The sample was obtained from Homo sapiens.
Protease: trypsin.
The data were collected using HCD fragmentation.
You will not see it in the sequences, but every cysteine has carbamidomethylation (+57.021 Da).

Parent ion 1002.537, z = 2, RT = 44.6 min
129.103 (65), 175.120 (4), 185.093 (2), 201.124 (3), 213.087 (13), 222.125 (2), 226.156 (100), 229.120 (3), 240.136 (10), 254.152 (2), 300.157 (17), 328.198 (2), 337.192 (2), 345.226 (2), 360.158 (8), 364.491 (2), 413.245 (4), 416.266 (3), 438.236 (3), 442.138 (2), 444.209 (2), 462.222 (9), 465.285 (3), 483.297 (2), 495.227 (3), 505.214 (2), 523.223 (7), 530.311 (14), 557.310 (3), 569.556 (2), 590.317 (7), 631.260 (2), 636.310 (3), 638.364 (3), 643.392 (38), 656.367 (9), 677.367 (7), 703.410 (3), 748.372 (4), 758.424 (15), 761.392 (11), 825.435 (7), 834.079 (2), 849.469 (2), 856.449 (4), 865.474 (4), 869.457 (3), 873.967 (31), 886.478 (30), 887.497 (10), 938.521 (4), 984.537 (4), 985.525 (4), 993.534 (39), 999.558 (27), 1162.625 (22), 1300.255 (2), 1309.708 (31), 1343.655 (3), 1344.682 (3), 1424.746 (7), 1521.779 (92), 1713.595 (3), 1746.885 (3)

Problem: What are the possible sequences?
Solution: EKPKPDFYIQDINAGLR
How sure: 0.99

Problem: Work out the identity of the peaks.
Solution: 226.16 [internal KP], 1521.78 [y13], 993.53 [precursor-H2O²⁺], 643.39 [y6], 1309.71 [y11], 873.97 [y15²⁺], 886.48 [y8], 999.56 [y9], 1162.63 [y10], 758.42 [y7], 530.31 [y5], 213.09 [internal PD], 761.39 [y13²⁺], 240.14 [b2-H2O], 360.16 [internal PDF], 677.37 [b6-H2O], 1424.75 [y12], 825.44 [y14²⁺], 523.22 [internal PDFY], 175.12 [y1], 748.37 [internal PKPDFY], 1343.66 [b11-H2O], 416.27 [y4], 465.29 [b4-H2O], 869.46 [y8-NH3], 229.12 [internal DI], 201.12 [internal DI-CO], 636.31 [internal PDFYI], 438.24 [internal PKPD], 483.30 [b4], 345.23 [y3], 337.19 [b3-H2O], 328.20 [y3-NH3], 185.09 [internal PD-CO]